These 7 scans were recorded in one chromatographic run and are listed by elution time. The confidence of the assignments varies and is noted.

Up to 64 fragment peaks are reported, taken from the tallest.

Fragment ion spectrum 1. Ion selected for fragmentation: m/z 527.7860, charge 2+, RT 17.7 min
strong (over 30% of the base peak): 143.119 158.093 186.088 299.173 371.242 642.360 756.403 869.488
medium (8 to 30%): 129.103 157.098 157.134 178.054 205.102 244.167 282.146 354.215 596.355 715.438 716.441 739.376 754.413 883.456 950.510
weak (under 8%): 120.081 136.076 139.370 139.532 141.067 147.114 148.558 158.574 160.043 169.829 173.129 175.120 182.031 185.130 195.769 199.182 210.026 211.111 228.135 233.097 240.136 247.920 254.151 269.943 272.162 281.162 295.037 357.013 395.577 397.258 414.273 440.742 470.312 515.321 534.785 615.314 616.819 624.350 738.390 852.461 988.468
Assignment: NALNN(deam)GVPVR (98%)
Intensity explained: 60%
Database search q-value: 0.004
Order not fixed by the main ion series: N1-A2, N5-G6, P8-V9
Matched peaks: y7 = 756.403; y6 = 642.360; a2 = 158.093; y8 = 869.488; b2 = 186.088; y3 = 371.242; b3 = 299.173; y7-17 = 739.376; internal GV = 157.098; internal AL-28 = 157.134; y3-17 = 354.215; internal GV-28 = 129.103; b3-17 = 282.146; y1 = 175.120; b3-18 = 281.162; y8-17 = 852.461; internal LN = 228.135; internal AL = 185.130; y4 = 470.312; internal GVP = 254.151

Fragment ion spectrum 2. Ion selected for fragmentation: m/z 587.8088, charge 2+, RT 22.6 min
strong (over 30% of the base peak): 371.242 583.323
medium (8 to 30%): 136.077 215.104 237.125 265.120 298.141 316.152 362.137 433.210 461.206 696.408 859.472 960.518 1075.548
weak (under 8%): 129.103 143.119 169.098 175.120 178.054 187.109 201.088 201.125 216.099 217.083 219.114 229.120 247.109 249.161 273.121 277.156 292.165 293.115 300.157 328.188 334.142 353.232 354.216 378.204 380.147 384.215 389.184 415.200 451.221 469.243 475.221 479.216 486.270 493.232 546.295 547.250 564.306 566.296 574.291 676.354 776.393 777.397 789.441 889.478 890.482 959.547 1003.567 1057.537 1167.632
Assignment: VDTYIPDPVR (99%)
Intensity explained: 84%
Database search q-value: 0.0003
Termini: one end was not made by the enzyme
Order not fixed by the main ion series: P8-V9
Matched peaks: y5 = 583.323; y3 = 371.242; y6 = 696.408; b3 = 316.152; y7 = 859.472; internal TY = 265.120; b3-18 = 298.141; y8 = 960.518; imm Y = 136.077; b2 = 215.104; internal TY-28 = 237.125; internal DTY-18 = 362.137; b4-18 = 461.206; y9 = 1075.548; a4 = 451.221; y1 = 175.120; internal DTY = 380.147; a2 = 187.109; b4 = 479.216; y3-17 = 354.216; y5-17 = 566.296; internal YI-28 = 249.161; internal DT = 217.083; y5^2 = 292.165; internal DTYI = 493.232; internal TY-18 = 247.109; y4 = 486.270; internal TYI = 378.204; internal YI = 277.156; b5-18 = 574.291; y9-18 = 1057.537; y3-18 = 353.232; y4-17 = 469.243

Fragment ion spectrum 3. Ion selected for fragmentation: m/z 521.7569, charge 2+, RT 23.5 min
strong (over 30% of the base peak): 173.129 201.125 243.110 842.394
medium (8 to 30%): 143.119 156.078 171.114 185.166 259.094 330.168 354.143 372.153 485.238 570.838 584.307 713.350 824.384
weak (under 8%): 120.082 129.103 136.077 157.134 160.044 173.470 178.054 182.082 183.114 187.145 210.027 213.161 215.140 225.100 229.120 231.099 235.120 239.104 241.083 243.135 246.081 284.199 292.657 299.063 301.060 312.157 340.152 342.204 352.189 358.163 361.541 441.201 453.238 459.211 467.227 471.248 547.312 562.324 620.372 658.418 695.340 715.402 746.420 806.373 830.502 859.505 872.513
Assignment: SLEEVLESH (99%)
Intensity explained: 76%
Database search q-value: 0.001
Termini: one end was not made by the enzyme
Order not fixed by the main ion series: S1-L2
Matched peaks: a2 = 173.129; b2 = 201.125; y2 = 243.110; y7 = 842.394; y4 = 485.238; y1 = 156.078; y3 = 372.153; y5 = 584.307; y6 = 713.350; y7-18 = 824.384; internal VL-28 = 185.166; y3-18 = 354.143; internal EE = 259.094; b3 = 330.168; y2-18 = 225.100; internal LE = 243.135; y6-18 = 695.340; internal LE-28 = 215.140; internal EEV = 358.163; b4 = 459.211; internal EEV-18 = 340.152; b3-18 = 312.157; internal EE-18 = 241.083; internal VL = 213.161; y4-18 = 467.227; internal LEEV = 471.248; b4-18 = 441.201; y5^2 = 292.657; internal EE-28 = 231.099; internal EV = 229.120; internal EVL = 342.204; b2-18 = 183.114

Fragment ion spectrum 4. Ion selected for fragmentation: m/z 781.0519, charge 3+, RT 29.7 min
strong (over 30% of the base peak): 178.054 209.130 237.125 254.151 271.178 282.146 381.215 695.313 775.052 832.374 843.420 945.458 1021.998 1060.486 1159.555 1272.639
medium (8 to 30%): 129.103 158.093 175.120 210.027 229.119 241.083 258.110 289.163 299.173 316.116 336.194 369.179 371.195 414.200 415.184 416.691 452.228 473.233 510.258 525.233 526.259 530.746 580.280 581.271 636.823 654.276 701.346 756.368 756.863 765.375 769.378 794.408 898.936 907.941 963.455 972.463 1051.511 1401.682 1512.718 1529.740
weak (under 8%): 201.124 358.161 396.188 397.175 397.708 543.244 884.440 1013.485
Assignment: unknown

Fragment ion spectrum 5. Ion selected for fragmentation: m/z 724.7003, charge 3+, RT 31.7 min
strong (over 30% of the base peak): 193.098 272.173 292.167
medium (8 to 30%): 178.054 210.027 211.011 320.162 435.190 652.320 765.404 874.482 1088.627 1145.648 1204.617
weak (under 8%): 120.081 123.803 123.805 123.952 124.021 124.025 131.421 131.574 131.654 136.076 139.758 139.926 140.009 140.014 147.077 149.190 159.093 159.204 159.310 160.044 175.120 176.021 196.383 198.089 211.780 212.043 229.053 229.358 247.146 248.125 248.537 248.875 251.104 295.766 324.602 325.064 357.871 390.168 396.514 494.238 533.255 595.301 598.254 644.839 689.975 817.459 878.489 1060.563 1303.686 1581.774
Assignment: (cam)-YVDYVGSWGPLILGHADPR (75%)
Matched peaks: y2 = 272.173; a1 = 193.098; a2 = 292.167; b3 = 435.190; y11 = 1145.648; y7 = 765.404; y10 = 1088.627; b2 = 320.162; y6 = 652.320; y1 = 175.120; b4 = 598.254; imm Y = 136.076; imm W = 159.093; y8 = 878.489; y5 = 595.301

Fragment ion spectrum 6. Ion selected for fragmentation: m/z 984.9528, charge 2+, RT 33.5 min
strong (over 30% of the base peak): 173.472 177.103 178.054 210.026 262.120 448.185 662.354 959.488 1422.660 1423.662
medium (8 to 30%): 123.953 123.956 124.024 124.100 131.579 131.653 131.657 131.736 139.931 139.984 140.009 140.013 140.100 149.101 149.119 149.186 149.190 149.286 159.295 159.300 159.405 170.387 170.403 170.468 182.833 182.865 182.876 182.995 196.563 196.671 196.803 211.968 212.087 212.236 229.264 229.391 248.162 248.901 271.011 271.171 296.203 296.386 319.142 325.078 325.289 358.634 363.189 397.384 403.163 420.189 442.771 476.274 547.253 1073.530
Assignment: (cam)-FGGEVSDFNPAEWLDTK (75%)
Matched peaks: b4 = 448.185; a1 = 177.103; y8 = 959.488; b2 = 262.120; y5 = 662.354; y12+i = 1423.662; y12 = 1422.660; b3 = 319.142; y4 = 476.274; y9 = 1073.530; b5 = 547.253; y3 = 363.189; y2 = 248.162; a4 = 420.189

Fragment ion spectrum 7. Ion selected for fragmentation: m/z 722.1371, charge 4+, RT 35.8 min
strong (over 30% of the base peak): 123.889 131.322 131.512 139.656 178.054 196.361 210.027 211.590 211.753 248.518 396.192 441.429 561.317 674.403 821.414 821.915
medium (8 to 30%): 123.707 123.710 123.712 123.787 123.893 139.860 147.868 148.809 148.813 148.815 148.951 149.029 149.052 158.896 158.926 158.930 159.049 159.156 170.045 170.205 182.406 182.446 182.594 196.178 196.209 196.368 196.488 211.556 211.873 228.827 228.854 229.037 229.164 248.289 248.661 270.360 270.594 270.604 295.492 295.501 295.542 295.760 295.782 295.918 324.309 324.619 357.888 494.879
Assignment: not identified

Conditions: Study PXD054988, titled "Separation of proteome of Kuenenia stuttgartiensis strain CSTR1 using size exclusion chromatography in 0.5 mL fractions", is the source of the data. The sample derives from Candidatus Kuenenia stuttgartensis. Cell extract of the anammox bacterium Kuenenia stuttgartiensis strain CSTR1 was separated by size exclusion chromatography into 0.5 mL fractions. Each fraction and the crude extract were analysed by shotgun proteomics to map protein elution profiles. Sample conditions: run type: fraction series; strain: CSTR1; material: cell extract; extract: size exclusion fraction F18 (0.5 mL); fraction: F18. The proteins had been digested by trypsin. MS instrument: Orbitrap Fusion | fragmentation: HCD.